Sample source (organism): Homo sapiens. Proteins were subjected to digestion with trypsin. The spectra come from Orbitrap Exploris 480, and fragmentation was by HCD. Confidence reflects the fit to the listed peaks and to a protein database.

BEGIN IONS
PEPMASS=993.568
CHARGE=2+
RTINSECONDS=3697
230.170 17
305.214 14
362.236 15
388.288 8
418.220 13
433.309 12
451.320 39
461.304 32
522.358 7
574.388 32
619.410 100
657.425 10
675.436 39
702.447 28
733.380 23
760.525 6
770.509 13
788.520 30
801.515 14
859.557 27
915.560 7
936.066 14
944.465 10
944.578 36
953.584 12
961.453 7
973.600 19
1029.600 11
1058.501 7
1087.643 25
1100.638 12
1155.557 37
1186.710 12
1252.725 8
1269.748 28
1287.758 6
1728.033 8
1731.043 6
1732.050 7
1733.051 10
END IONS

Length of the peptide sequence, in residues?
Residue count: 13.

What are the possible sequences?
#1 [+304.2071]-GVLTLANNVT[+79.9663]PAK[+304.2071], very strong, 99%

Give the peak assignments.
305.214 is cleaved tag, 362.236 is b1, 433.309 is a2, 451.320 is y1, 461.304 is b2, 522.358 is y2, 574.388 is b3, 619.410 is y3, 657.425 is b4-H2O, 675.436 is b4, 702.447 is y4-H3PO4, 760.525 is a5, 770.509 is b5-H2O, 788.520 is b5, 801.515 is y5-H3PO4, 859.557 is b6, 915.560 is y6-H3PO4, 944.578 is parent-H3PO4++, 973.600 is b7, 1029.600 is y7-H3PO4, 1087.643 is b8, 1100.638 is y8-H3PO4, 1186.710 is b9, 1269.748 is b10-H3PO4

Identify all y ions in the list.
y1, y2 and y3.